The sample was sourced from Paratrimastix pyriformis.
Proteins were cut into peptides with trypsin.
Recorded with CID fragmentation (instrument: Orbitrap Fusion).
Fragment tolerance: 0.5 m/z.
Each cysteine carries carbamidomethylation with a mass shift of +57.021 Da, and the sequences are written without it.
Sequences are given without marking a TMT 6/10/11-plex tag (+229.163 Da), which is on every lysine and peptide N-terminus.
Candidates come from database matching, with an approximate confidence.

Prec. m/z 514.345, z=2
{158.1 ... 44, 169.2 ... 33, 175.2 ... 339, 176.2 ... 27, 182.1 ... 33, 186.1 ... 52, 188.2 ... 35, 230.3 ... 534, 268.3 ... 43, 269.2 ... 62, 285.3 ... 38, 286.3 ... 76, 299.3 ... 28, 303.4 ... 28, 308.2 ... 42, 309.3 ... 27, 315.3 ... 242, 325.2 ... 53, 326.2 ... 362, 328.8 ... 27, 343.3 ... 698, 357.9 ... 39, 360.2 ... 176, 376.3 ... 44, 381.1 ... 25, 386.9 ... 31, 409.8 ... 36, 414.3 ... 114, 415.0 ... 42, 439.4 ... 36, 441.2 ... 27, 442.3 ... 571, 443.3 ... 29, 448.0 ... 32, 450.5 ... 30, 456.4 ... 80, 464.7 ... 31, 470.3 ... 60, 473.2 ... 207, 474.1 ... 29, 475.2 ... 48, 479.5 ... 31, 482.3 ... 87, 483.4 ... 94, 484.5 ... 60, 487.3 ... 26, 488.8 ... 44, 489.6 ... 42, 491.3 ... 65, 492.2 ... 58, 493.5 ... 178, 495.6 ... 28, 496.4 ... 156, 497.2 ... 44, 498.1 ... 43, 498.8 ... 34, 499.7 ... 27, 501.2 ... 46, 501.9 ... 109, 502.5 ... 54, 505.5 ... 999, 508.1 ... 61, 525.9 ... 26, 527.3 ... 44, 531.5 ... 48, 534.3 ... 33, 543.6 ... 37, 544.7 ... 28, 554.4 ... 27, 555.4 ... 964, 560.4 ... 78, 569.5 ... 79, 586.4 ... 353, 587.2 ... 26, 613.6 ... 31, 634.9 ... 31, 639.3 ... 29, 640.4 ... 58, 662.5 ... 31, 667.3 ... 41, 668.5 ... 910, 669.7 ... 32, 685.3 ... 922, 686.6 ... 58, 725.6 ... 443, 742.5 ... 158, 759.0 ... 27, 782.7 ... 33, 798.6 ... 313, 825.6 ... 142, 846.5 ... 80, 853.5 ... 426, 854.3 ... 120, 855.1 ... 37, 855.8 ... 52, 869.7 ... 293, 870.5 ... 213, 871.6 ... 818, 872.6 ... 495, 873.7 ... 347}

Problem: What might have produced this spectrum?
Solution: LVLLGQR - near certain, 99%

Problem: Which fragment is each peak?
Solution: 175.2 -> y1, 360.2 -> y3, 473.2 -> y4, 586.4 -> y5, 685.3 -> y6, 343.3 -> b1, 442.3 -> b2, 555.4 -> b3, 668.5 -> b4, 725.6 -> b5, 853.5 -> b6, 158.1 -> y1-17, 315.3 -> a1, 414.3 -> a2, 527.3 -> a3, 825.6 -> a6, 505.5 -> prec-18^2, 443.3 -> b2 13C, 474.1 -> y4 13C

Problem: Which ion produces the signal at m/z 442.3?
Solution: The peak at m/z 442.3 is assigned to b2, which represents the first 2 residues (LV), charge 1+.

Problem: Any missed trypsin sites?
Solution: None were missed.

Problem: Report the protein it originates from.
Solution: RNA ligase, T4 RnlA family (PAPYR_1243, A0ABQ8USG6), residues 185 to 191.

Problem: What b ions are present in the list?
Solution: b1, b2, b3, b4, b5 and b6.